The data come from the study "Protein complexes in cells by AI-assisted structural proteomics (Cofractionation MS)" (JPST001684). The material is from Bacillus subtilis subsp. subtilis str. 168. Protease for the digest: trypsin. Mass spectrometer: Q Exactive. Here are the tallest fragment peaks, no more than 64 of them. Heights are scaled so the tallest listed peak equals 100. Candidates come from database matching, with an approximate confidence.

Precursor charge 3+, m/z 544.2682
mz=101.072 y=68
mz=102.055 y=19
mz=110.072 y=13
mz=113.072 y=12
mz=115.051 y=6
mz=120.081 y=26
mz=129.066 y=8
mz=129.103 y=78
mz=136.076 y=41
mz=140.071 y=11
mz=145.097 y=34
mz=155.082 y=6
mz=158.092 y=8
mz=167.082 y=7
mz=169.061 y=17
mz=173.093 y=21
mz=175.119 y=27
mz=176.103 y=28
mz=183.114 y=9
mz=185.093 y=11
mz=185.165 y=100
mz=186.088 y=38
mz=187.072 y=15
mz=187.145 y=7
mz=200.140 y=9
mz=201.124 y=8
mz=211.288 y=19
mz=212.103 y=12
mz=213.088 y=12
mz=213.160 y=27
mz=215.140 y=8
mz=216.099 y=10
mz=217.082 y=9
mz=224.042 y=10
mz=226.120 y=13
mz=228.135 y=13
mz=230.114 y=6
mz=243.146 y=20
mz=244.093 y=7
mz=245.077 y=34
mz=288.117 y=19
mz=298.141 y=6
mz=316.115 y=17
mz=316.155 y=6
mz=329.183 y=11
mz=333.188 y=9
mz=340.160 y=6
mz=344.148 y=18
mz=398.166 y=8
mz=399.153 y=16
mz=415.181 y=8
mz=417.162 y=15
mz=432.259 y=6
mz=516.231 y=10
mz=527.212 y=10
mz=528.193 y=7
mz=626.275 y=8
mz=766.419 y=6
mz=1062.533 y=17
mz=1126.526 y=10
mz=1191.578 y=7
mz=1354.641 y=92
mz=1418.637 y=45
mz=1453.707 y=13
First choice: LVYEM[+15.9949]RFDEVSAR
Probability: 90%
PTMs: oxidation on M5
Formula: C71H111N19O23S
Monoisotopic mass: 1629.7821 Da
Matched intensity: 39%
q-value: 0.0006
Protein: Coproheme decarboxylase (chdC, P39645)
Residues: 218-230
Protein's organism: Bacillus subtilis
Order taken from the database: L1-V2, Y3-E4, M5-E9, S11-A12
Fragment ions: immonium E = 102.055 | immonium F = 120.081 | immonium Y = 136.076 | y1-17 = 158.092 | y1 = 175.119 | a2 = 185.165 | b2 = 213.160 | y3 = 333.188 | int. DEV = 344.148 | y4 = 432.259 | y9-64 = 1062.533 | y9 = 1126.526 | y10-64 = 1191.578 | y11-64 = 1354.641 | y11 = 1418.637 | y12-64 = 1453.707